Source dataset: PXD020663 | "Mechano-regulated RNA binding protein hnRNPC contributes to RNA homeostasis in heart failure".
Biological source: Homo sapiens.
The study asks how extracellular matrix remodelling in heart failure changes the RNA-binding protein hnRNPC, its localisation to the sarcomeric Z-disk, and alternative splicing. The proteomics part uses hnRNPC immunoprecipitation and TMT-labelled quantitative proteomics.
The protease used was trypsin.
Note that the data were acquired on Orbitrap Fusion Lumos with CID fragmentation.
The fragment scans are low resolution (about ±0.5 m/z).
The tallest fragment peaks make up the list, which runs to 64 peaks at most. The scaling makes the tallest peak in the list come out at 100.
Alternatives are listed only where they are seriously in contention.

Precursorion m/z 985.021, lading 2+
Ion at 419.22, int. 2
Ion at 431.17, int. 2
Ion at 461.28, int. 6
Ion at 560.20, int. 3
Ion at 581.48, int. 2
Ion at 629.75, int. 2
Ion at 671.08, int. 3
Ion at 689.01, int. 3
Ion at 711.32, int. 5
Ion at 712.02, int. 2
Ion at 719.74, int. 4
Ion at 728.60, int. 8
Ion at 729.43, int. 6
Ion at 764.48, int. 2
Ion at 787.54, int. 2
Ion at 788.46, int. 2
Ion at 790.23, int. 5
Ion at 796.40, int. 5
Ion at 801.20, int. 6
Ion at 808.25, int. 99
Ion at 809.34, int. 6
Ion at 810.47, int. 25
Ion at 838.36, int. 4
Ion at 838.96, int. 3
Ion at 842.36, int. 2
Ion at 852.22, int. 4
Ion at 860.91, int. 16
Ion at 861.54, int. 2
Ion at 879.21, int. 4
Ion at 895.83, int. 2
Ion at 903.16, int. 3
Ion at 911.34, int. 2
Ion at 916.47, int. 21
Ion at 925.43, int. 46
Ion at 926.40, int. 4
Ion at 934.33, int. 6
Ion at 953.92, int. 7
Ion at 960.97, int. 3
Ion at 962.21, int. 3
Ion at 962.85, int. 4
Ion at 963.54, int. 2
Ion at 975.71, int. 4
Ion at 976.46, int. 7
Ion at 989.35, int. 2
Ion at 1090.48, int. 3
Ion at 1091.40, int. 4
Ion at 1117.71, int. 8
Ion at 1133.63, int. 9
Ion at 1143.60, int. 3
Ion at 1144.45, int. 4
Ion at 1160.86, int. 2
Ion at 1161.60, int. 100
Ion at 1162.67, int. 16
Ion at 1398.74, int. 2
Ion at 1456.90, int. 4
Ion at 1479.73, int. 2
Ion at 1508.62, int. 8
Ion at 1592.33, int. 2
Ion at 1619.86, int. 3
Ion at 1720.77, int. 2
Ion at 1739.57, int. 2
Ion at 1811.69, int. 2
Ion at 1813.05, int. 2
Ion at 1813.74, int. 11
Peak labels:
* 1161.60 = b8
* 808.25 = y7
* 925.43 = b14++
* 810.47 = b12++
* 916.47 = b14-H2O++
* 1162.67 = b8 isotope
* 860.91 = b13++
* 1133.63 = a8
* 1508.62 = y14
* 728.60 = b4
* 461.28 = b1
* 809.34 = y7 isotope
* 790.23 = y7-H2O
* 879.21 = y8
* 1456.90 = b11
* 1144.45 = b8-NH3
* 1619.86 = b12
* 1143.60 = b8-H2O
* 1090.48 = b7
* 1720.77 = b13
* 842.36 = b5
Peptide: [TMTpro]-RPLGNFTAPPTYTET (high)
PTMs: a TMTpro tag on the N-terminus
Formula: C83[13C]7H138N20[15N]2O27
Share of listed intensity explained: 73%
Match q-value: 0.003
Protein's organism: Homo sapiens
Observed mass: 1968.027 Da
Residues the ladder does not order: P2-G4, F6-T7, P9-T11